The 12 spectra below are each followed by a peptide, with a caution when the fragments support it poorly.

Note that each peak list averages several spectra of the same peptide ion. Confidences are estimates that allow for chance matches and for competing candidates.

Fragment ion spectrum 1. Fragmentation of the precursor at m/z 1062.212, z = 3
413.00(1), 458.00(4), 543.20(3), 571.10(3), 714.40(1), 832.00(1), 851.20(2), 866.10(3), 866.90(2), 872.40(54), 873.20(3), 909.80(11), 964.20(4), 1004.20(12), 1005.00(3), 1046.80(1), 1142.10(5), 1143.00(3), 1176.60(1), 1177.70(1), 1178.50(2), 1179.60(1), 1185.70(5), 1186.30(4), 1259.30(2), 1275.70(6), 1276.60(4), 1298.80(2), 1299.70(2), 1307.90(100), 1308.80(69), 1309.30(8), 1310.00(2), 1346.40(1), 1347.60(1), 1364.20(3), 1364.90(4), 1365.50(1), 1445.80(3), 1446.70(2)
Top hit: FFYLPM[Oxidation]SYLPTFLSDAVIYWGSVKPAR
P(correct): 0.90
Elemental formula: C156H222N32O38S; Monoisotopic mass: 3183.6144 Da; Share of listed intensity explained: 62%; Backbone bonds with an ion: 7 of 26
Assigned peaks:
- y18(2+), 1004.20
- y20(2+) +YL, 1142.10
- y21(2+) +S, 1185.70
- y22(2+) +M[Oxidation], 1259.30
- y23(3+) +P, 872.40
- y24(2+) +L, 1364.20
- y24(3+), 909.80
- y25(2+) +Y, 1445.80
- y25(3+), 964.20
- b3 +FFY, 458.00
- b4 +L, 571.10
- b9, 1178.50
- a4, 543.20
- y23(2+) or b22(2+), 1307.90
- b9 isotope, 1179.60

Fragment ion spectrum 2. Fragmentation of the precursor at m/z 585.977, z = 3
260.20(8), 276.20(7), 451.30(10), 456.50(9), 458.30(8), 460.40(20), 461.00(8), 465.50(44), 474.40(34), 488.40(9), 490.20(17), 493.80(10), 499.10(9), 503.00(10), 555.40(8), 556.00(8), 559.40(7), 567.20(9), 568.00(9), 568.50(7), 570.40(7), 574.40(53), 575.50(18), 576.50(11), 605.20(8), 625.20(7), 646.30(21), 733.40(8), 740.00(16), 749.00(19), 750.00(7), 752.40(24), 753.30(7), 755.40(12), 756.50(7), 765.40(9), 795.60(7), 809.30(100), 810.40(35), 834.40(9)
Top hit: FKESIQTLGYVDDLK
P(correct): 0.99
Elemental formula: C80H126N18O26; Monoisotopic mass: 1754.9091 Da; Share of listed intensity explained: 56%; Backbone bonds with an ion: 8 of 14
Assigned peaks:
- y2 +LK, 260.20
- y4 +DD, 490.20
- y6 +YV, 752.40
- y7 +G, 809.30
- b2 +FK, 276.20
- b5 +ESI, 605.20
- b6 +Q, 733.40
- b7 +T, 834.40
- b8(2+) +L, 474.40
- b9(2+) +G, 503.00
- b13(2+), 749.00
- b8-H2O(2+), 465.50
- b9-H2O(2+), 493.80
- b13-H2O(2+), 740.00
- y6 isotope, 753.30
- y7 isotope, 810.40

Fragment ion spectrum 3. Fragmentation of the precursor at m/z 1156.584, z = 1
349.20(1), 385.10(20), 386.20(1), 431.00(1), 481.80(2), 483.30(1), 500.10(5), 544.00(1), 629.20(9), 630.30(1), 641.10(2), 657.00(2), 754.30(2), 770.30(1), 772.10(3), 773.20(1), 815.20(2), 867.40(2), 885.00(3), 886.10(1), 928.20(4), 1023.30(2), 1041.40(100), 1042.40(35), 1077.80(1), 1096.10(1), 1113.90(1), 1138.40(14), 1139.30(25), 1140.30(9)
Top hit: DLLGEEDIPR
P(correct): 0.99
Elemental formula: C49H81N13O19; Monoisotopic mass: 1155.5772 Da; Share of listed intensity explained: 84%; Backbone bonds with an ion: 4 of 9
Assigned peaks:
- y3 +IPR, 385.10
- y5 +ED, 629.20
- y7 +GE, 815.20
- y9 +LL, 1041.40
- b7, 772.10
- b7-H2O, 754.30
- precursor-H2O, 1138.40
- precursor-NH3, 1139.30
- y3 isotope, 386.20
- y5 isotope, 630.30
- b7 isotope, 773.20
- y9 isotope, 1042.40

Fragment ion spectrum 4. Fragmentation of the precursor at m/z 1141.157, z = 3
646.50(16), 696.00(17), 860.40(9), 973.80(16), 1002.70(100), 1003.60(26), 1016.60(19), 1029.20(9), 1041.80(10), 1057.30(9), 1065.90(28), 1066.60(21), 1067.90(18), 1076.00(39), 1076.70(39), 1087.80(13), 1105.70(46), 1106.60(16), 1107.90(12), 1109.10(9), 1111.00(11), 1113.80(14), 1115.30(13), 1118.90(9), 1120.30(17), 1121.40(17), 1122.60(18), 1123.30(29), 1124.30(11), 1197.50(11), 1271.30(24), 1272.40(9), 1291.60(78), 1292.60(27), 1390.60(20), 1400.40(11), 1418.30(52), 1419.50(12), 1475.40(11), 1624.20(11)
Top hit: DESC[Carbamidomethyl]C[Carbamidomethyl]M[Oxidation]TEEIFGPVTC[Carbamidomethyl]VVPFDSEEEVIAR
P(correct): 0.60
Assigned peaks:
- y11, 1291.60
- y11(2+), 646.50
- y12 +V, 1390.60
- y12(2+), 696.00
- y17(2+), 973.80
- y18(2+) +G, 1002.70
- y19(2+) +F, 1076.00
- y21(2+) +EI, 1197.50
- b8, 1029.20
- b10 +EI, 1271.30
- b12 +FG, 1475.40
- b17(2+), 1016.60
- b18(2+) +V, 1065.90
- b28(2+), 1624.20
- b11-H2O, 1400.40
- b19-H2O(2+), 1105.70
- b24(2+) or b11, 1418.30
- b10 isotope, 1272.40
- y11 isotope, 1292.60

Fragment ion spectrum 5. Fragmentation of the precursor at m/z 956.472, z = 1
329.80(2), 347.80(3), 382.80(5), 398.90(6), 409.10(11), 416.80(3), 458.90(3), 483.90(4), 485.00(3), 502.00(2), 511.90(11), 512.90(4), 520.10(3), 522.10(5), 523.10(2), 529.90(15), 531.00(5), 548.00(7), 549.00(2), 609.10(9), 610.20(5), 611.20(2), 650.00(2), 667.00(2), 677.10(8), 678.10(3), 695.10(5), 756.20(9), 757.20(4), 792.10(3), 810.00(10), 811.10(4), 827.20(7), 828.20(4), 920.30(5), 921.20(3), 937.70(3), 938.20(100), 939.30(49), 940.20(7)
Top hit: EAFSLFDK
P(correct): 0.99
Elemental formula: C45H65N9O14; Monoisotopic mass: 955.4651 Da; Share of listed intensity explained: 42%; Backbone bonds with an ion: 3 of 7
Assigned peaks:
- y3 +FDK, 409.10
- y5 +SL, 609.10
- y6 +F, 756.20
- b6-H2O, 677.10
- precursor-H2O, 938.20
- b6-H2O isotope, 678.10
- y6 isotope, 757.20

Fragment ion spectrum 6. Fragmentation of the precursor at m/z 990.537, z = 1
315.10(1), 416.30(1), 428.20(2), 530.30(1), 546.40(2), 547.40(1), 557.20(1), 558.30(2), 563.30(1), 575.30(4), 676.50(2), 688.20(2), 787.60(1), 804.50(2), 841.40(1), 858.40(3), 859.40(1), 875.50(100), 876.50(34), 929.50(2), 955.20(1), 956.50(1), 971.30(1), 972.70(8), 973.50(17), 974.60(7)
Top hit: DAQLFIQR
P(correct): 0.99
Elemental formula: C44H71N13O13; Monoisotopic mass: 989.5294 Da; Share of listed intensity explained: 78%; Backbone bonds with an ion: 3 of 7
Assigned peaks:
- y7, 875.50
- b4, 428.20
- b5 +F, 575.30
- precursor-NH3, 973.50
- y7 isotope, 876.50

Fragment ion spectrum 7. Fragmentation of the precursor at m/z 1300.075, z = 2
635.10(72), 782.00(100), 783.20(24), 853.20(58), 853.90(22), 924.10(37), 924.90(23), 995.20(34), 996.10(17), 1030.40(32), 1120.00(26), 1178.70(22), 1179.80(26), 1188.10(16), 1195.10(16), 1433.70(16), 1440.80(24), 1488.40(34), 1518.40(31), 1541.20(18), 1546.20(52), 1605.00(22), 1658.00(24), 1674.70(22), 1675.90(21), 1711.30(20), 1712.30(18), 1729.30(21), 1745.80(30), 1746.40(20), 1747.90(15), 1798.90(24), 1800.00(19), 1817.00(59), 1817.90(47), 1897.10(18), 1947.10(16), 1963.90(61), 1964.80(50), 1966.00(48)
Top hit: AQNSTDSLAEEEEAEAAAFPEAYR
P(correct): 0.90
Elemental formula: C109H163N29O45; Monoisotopic mass: 2598.1358 Da; Share of listed intensity explained: 33%; Backbone bonds with an ion: 7 of 23
Assigned peaks:
- y5, 635.10
- y6 +F, 782.00
- y7 +A, 853.20
- y8 +A, 924.10
- y9 +A, 995.20
- y11 +AE, 1195.10
- y15, 1711.30
- b17, 1746.40
- y8 isotope, 924.90
- y9 isotope, 996.10
- y15 isotope, 1712.30

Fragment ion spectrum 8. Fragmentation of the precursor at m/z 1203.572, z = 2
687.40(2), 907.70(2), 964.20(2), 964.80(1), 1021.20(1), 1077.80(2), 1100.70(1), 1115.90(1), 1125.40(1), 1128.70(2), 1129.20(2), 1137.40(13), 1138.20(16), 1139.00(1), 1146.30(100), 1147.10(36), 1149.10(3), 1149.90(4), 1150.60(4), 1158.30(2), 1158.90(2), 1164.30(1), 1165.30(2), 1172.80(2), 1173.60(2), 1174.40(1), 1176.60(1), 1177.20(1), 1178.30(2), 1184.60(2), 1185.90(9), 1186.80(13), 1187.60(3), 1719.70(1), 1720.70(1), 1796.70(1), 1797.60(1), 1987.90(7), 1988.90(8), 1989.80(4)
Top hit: DHINLPGFC[Carbamidomethyl]GQNPLRGPNDER
P(correct): 0.90
Elemental formula: C101H156N34O33S; Monoisotopic mass: 2405.1295 Da; Share of listed intensity explained: 52%; Backbone bonds with an ion: 4 of 20
Assigned peaks:
- y6, 687.40
- y16(2+), 907.70
- y20(2+), 1146.30
- b18, 1987.90
- y10-NH3, 1150.60
- y20-H2O(2+), 1137.40
- b18 isotope, 1988.90

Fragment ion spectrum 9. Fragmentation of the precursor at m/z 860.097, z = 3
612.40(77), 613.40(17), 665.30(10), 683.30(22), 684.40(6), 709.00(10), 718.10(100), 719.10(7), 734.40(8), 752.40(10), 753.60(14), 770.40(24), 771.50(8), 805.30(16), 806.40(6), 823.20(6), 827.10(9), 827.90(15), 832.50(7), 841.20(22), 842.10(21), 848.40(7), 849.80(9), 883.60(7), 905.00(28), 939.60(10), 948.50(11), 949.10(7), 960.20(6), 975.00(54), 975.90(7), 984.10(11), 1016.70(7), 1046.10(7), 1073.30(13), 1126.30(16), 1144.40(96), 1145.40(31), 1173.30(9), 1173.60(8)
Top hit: ELGDGEETELAPPEDLLSAPPALSK
P(correct): 0.90
Elemental formula: C112H180N26O43; Monoisotopic mass: 2577.2698 Da; Share of listed intensity explained: 74%; Backbone bonds with an ion: 9 of 24
Assigned peaks:
- y7, 683.30
- y8 +S, 770.40
- y14(2+), 718.10
- y15(2+) +A, 753.60
- b9, 960.20
- b10 +L, 1073.30
- b11 +A, 1144.40
- b14(2+) +PPE, 734.40
- b16(2+) +DL, 848.40
- b17(2+) +L, 905.00
- b18(2+) +S, 948.50
- b19(2+) +A, 984.10
- b23(2+), 1173.30
- y7-H2O, 665.30
- y8-H2O, 752.40
- y14-H2O(2+), 709.00
- b18-H2O(2+), 939.60
- b19-H2O(2+), 975.00
- y6 or b12-H2O(2+), 612.40
- y7 isotope, 684.40
- y8 isotope, 771.50
- b11 isotope, 1145.40

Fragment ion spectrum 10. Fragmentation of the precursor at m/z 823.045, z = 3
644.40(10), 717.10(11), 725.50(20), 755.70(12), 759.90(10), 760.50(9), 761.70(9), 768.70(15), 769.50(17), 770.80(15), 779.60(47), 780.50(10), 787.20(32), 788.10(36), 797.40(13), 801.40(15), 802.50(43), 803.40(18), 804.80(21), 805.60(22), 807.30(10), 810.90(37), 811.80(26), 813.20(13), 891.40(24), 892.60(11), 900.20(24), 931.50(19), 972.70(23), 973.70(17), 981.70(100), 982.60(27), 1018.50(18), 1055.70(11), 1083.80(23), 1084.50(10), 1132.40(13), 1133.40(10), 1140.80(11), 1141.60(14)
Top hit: ADDGFYQLHC[Carbamidomethyl]QNSEGTAEALLK
P(correct): 0.99
Elemental formula: C105H159N29O38S; Monoisotopic mass: 2466.1122 Da; Share of listed intensity explained: 41%; Backbone bonds with an ion: 9 of 21
Assigned peaks:
- y6, 644.40
- y8 +GT, 802.50
- y9 +E, 931.50
- y10 +S, 1018.50
- y14(2+), 779.60
- y16(2+) +QL, 900.20
- y17(2+) +Y, 981.70
- y19(2+) +GF, 1083.80
- b7, 797.40
- b12(2+), 725.50
- y8 isotope, 803.40

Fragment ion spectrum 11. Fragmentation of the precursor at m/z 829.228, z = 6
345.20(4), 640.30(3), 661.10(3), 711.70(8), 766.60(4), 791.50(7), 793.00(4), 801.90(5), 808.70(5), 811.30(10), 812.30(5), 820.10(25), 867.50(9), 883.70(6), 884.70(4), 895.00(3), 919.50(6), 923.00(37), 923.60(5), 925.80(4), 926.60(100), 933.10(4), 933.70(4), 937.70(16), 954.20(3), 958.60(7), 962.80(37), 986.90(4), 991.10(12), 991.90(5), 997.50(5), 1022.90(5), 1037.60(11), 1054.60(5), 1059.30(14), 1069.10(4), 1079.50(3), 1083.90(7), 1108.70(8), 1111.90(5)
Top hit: ASGEPVVVSGQITGLTEGEHGFHVHQYGDNTQGC[Carbamidomethyl]TTAGPHFNPHSKK
P(correct): 0.60
Assigned peaks:
- y13(2+), 711.70
- y15(2+) +GC[Carbamidomethyl], 820.10
- b7, 640.30

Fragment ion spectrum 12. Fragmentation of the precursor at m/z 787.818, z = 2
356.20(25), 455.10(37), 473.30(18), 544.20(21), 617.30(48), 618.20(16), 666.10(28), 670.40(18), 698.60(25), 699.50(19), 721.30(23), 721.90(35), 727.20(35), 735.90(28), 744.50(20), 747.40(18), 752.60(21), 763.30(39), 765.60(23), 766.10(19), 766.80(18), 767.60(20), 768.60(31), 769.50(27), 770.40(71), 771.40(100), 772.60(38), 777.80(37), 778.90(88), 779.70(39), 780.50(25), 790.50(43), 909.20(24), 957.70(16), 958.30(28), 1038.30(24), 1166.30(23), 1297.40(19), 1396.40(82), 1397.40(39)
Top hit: ALC[Carbamidomethyl]NSAYEEQMVC[Carbamidomethyl]
P(correct): 0.99
Elemental formula: C63H99N17O24S3; Monoisotopic mass: 1573.6211 Da; Share of listed intensity explained: 32%; Backbone bonds with an ion: 6 of 12
Assigned peaks:
- y5, 666.10
- y7 +YE, 958.30
- b6, 617.30
- b8 +YE, 909.20
- b9 +E, 1038.30
- b10 +Q, 1166.30
- b11 +M, 1297.40
- b12 +V, 1396.40
- precursor-H2O(2+), 778.90
- b6 isotope, 618.20
- b12 isotope, 1397.40

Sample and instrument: Material from Rattus norvegicus was analysed. Peptides were fragmented with CID. Fragment m/z values are accurate only to about 0.5.